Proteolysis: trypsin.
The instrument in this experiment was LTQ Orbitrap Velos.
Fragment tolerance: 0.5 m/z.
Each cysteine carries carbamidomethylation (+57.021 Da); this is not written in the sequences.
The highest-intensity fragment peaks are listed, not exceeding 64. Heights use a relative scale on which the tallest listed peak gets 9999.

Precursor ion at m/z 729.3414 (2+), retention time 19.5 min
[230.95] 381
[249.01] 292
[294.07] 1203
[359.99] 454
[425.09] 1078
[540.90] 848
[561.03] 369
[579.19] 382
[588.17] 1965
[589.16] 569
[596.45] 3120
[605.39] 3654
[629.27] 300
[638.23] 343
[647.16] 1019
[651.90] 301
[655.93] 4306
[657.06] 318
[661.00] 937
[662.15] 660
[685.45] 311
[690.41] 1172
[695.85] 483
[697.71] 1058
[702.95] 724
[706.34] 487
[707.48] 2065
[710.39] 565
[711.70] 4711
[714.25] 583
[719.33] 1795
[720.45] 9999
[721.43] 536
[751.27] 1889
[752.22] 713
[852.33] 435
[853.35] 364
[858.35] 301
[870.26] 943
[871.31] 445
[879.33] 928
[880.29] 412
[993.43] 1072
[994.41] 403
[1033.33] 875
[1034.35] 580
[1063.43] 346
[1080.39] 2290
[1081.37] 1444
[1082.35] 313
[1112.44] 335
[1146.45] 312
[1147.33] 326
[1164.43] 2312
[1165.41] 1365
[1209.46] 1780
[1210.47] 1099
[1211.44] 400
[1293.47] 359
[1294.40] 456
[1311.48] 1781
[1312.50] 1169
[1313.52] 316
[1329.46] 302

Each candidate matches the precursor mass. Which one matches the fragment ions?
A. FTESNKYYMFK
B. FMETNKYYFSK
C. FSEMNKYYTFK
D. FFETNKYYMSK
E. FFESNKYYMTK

Answer: A
Matched b and y fragment ions: 18 for A, 4 for B, 7 for C, 3 for D and 5 for E.

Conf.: confident, 99%
Assigned peaks:
- 720.45: p-H2O^2
- 655.93: y10^2
- 605.39: y9^2
- 596.45: y9-H2O^2
- 1164.43: b9
- 1080.39: y8
- 588.17: y4
- 751.27: y5
- 1311.48: b10
- 1209.46: y9
- 1081.37: y8 13C
- 1165.41: b9 13C
- 294.07: y2
- 1312.50: b10 13C
- 1210.47: y9 13C
- 425.09: y3
- 993.43: y7
- 870.26: b7
- 879.33: y6
- 1033.33: b8
- 540.90: y8^2
- 752.22: y5 13C
- 1034.35: b8 13C
- 589.16: y4 13C
- 1294.40: b10-NH3
- 359.99: b3-H2O
- 871.31: b7 13C
- 852.33: b7-H2O
- 880.29: y6 13C
- 994.41: y7 13C
- 579.19: b5
- 230.95: b2-H2O
- 1063.43: y8-NH3
- 1147.33: b9-NH3
- 1146.45: b9-H2O
- 249.01: b2